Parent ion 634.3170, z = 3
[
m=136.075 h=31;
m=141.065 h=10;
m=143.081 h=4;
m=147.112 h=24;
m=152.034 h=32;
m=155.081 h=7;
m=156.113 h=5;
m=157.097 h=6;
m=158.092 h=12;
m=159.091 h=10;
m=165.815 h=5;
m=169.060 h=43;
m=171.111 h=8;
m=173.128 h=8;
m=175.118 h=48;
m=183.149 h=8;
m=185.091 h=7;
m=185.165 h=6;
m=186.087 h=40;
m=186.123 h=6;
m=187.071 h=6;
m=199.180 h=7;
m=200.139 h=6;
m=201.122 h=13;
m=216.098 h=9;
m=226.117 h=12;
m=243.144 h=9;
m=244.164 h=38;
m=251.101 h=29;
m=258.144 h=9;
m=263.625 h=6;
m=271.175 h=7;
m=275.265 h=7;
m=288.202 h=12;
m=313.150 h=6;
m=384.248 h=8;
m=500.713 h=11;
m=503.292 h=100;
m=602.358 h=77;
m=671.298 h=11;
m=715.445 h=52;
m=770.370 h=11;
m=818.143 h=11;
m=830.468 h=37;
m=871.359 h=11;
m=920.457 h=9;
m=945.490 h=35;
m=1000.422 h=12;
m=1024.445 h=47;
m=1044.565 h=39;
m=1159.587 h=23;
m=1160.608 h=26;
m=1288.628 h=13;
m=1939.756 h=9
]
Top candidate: GQPSNKEDVDDLVSQLR with an M+1 precursor
Certainty: 90%
Molecular formula: C78H130N24O31 | Theoretical neutral mass: 1898.9334 Da | Intensity explained: 59% | Protein: Nucleoprotein TPR (TPR, P12270) | Protein positions: 926-942 | Protein's organism: Homo sapiens | Measured neutral mass: 1899.929 Da (M+1 peak)
Peak identities: 175.118 (y(1)), 288.202 (y(2)), 503.292 (y(4)), 602.358 (y(5)), 715.445 (y(6)), 830.468 (y(7)), 945.490 (y(8)), 1044.565 (y(9)), 1159.587 (y(10)), 1288.628 (y(11)), 186.087 (b(2)), 271.175 (y(2)-NH3), 243.144 (y(4)-H2O²⁺), 169.060 (b(2)-NH3), 158.092 (a(2)), 157.097 (internal PS-CO), 185.091 (internal PS), 216.098 (internal SQ), 226.117 (internal QP), 258.144 (internal KE), 313.150 (internal QPS), 671.298 (internal PSNKED)

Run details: The material is from Homo sapiens. Sample details: material: colon mucosa biopsy; clinical group: rheumatoid arthritis, gastrointestinal healthy; method: label-free LC-MS/MS, Q Exactive Plus, positive DDA. Digested with trypsin. Ion dissociation was performed by HCD.